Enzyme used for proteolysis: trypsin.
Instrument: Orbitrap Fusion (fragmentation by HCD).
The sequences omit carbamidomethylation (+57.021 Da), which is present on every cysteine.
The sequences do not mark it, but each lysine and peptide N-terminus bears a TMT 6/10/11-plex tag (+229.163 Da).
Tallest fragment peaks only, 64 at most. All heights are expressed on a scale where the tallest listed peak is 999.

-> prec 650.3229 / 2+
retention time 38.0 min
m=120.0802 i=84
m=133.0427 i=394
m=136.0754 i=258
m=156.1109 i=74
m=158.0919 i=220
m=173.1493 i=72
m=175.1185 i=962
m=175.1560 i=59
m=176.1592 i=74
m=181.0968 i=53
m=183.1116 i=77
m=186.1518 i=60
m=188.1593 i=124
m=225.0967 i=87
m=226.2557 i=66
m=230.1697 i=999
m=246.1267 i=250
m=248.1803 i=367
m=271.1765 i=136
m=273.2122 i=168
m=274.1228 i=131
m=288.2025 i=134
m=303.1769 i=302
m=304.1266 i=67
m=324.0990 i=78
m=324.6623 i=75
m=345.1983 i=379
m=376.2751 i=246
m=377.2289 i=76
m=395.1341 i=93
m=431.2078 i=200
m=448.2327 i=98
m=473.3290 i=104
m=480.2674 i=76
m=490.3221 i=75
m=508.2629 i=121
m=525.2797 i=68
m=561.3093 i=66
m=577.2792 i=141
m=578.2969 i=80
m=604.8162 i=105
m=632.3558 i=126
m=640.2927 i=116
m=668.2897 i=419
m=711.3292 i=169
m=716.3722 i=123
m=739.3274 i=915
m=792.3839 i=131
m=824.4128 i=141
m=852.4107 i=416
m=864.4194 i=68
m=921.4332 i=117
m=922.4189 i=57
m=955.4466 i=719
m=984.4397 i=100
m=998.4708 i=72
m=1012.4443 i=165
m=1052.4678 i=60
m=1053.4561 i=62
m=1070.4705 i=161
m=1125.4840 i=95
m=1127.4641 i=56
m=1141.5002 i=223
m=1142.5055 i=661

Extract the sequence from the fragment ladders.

Given a precursor m/z of 650.3229 and a charge of 2+, the neutral mass equals 1298.631 Da.

Reading from the C-terminal end, the y series starts at water plus a proton (19.018):
y1 175.1185: +156.1007 = R
y2 288.2025: +113.0840 = L/I
y3 448.2327: +160.0302 = C(+57.02)
y5 632.3558: +184.1231 = possibly A + L/I (order not shown)
y6 792.3839: +160.0281 = C(+57.02)
y7 955.4466: +163.0627 = Y
How far from the last y ion to MH+? 344.19 = D with the terminal +229.16

b-ion series, N-terminus onward, starting at 1.007 (a proton):
b1 345.1983: +344.1910 = D with the terminal +229.16
b2 508.2629: +163.0646 = Y
b3 668.2897: +160.0268 = C(+57.02)
b4 739.3274: +71.0377 = A
b5 852.4107: +113.0833 = L/I
b6 1012.4443: +160.0336 = C(+57.02)
The gap from the last b ion to the whole peptide (MH+, less water) is 269.18, which corresponds to possibly L/I + R (order not shown)

So the match is DYCAICLR, and its mass works out to 1298.631 Da. Note that the steps do not separate L from I.

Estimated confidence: confident, 99%
Identified fragments: 175.1185 = y1, 288.2025 = y2, 448.2327 = y3, 632.3558 = y5, 792.3839 = y6, 955.4466 = y7, 345.1983 = b1, 508.2629 = b2, 668.2897 = b3, 739.3274 = b4, 852.4107 = b5, 1012.4443 = b6, 158.0919 = y1-NH3, 271.1765 = y2-NH3, 431.2078 = y3-NH3, 480.2674 = a2, 640.2927 = a3, 711.3292 = a4, 824.4128 = a5, 984.4397 = a6, 246.1267 = IC-CO internal, 274.1228 = IC internal, 324.0990 = YC internal, 133.0427 = imm(C(cam)), 136.0754 = imm(Y), 230.1697 = tag ion